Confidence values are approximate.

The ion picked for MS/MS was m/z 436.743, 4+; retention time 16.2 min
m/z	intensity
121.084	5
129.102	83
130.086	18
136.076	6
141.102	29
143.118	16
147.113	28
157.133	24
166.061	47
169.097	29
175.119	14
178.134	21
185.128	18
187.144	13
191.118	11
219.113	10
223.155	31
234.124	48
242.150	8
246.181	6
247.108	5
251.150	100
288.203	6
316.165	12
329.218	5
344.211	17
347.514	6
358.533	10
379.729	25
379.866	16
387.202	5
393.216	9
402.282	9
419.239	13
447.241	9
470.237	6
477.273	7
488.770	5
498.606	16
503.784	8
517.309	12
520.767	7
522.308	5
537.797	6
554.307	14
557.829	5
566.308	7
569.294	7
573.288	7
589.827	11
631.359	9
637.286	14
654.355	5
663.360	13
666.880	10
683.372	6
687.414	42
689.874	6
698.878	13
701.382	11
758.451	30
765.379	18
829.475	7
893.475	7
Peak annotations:
147.113 y1 +K
246.181 y2 +V
393.216 y3 +M[+15.9949]
637.286 y5 +ED
765.379 y6 +K
893.475 y7 +K
447.241 y7++
503.784 y8++ +L
554.307 y9++ +T
589.827 y10++ +A
663.360 y11++ +F
698.878 y12++ +A
498.606 y13+++ +P
251.150 b2 +LH
419.239 b4 +PA
566.308 b5 +F
129.102 y1-H2O
130.086 y1-NH3
329.218 y3-CH4SO
573.288 y5-CH4SO
701.382 y6-CH4SO
829.475 y7-CH4SO
522.308 y9-CH4SO++
557.829 y10-CH4SO++
631.359 y11-CH4SO++
654.355 y11-H2O++
666.880 y12-CH4SO++
689.874 y12-H2O++
223.155 a2
316.165 internal PAF
387.202 internal PAFA
Candidates:
1) LHPAFATLKKEDM[+15.9949]VK, 99%
Chemical formula: C79H130N20O22S | Calculated monoisotopic mass: 1742.9389 Da | Intensity explained: 49% | Source protein: Exported protein (VSAL_I0356, B6EL36) | Protein's organism: Aliivibrio salmonicida | Observed mass: 1742.943 Da
Apparently also in the isolation window: IAGLDVKR (2+), giving y1 175.119, b2 185.128, b3 242.150, y3 402.282, y4 517.309, y6 687.414, y7 758.451

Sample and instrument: Biological source: Aliivibrio salmonicida LFI1238. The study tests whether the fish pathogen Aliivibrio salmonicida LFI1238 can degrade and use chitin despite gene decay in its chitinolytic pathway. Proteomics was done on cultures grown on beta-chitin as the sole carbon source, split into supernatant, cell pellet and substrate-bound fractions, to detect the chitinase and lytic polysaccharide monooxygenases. Proteins were proteolysed with trypsin. Instrument: Q Exactive; fragmentation: HCD.